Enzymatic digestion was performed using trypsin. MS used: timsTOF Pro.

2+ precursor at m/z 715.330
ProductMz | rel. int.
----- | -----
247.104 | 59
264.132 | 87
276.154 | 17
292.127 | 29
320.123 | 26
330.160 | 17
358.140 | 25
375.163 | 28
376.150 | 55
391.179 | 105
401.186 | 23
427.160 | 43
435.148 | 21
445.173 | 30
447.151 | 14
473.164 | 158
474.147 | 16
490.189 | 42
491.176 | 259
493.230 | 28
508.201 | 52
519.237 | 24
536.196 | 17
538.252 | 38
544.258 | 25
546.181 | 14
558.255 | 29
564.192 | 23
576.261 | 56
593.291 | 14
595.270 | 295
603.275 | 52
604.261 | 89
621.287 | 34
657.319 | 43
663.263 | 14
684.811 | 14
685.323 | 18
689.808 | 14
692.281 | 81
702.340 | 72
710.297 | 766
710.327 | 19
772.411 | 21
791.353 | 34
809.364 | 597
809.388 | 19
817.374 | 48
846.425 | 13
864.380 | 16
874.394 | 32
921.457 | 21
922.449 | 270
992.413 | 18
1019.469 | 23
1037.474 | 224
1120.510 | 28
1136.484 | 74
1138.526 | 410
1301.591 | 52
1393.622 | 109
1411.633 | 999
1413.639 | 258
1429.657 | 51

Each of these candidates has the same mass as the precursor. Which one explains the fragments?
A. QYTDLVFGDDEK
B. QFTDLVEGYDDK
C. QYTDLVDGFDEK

Answer: C, QYTDLVDGFDEK. b and y ions with a match: 12 for A, 1 for B and 14 for C.

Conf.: 99%
Matched peaks: 264.132: a2, 276.154: y2, 292.127: b2, 320.123: internal-DGF, 375.163: b3-18, 376.150: b3-17, 391.179: y3, 435.148: internal-DGFD, 490.189: b4-18, 491.176: b4-17, 493.230: internal-YTDL, 508.201: b4, 519.237: y9^2, 538.252: y4, 593.291: a5, 595.270: y5, 603.275: b5-18, 604.261: b5-17, 621.287: b5, 692.281: y6-18, 702.340: b6-18, 710.297: y6, 791.353: y7-18, 809.364: y7, 817.374: b7-18, 874.394: b8-18, 922.449: y8, 1019.469: y9-18, 1037.474: y9, 1120.510: y10-18, 1136.484: b10-18, 1138.526: y10, 1301.591: y11